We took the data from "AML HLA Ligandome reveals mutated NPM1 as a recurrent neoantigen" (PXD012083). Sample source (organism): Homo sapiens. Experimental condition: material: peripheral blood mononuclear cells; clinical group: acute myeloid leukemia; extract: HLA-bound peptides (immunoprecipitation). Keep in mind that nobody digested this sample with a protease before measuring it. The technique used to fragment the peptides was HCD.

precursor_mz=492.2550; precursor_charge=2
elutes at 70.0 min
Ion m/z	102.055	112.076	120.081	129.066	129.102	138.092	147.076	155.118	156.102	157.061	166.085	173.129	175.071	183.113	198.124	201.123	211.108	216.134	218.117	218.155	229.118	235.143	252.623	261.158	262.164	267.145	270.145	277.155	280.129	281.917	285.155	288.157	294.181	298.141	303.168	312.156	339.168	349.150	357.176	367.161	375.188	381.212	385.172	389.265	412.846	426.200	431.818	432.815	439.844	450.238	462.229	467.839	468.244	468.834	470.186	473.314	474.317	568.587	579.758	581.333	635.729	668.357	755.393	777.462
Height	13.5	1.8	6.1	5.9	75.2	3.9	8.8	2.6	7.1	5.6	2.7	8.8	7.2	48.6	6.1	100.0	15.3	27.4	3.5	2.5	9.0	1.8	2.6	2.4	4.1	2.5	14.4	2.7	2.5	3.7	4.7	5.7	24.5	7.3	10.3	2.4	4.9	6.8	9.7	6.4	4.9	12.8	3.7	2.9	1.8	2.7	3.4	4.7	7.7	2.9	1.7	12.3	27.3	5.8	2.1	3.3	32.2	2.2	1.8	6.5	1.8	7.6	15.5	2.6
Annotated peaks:
| m/z | ion |
|---|---|
| 201.12 | a2 |
| 216.13 | SK internal |
| 468.24 | y4 |
| 294.18 | y2 |
| 755.39 | y7 |
| 211.11 | b2-H2O |
| 102.06 | a1 |
| 381.21 | y3 |
| 303.17 | SSK internal |
| 229.12 | b2 |
| 147.08 | SS-CO internal |
| 668.36 | y6 |
| 298.14 | b3-H2O |
| 175.07 | SS internal |
| 581.33 | y5 |
| 198.12 | SK-H2O internal |
| 120.08 | imm(F) |
| 288.16 | a3 |
| 157.06 | SS-H2O internal |
| 375.19 | SSIS internal |
| 285.16 | SSK-H2O internal |
| 385.17 | b4-H2O |
| 450.24 | y4-H2O |
| 166.09 | y1 |
| 277.16 | y2-NH3 |
Peptide call: EVSSISSKF
Conf.: 0.99
Modifications: none; Calculated mass: 982.4971 Da; Error: -1.7 ppm; Explained intensity: 52%; Backbone bonds with an ion: 7 of 8; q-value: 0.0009; Protein: CD2-associated protein (CD2AP, Q9Y5K6); Location: 429-437; Taxon: Homo sapiens; Order taken from the database: E1-V2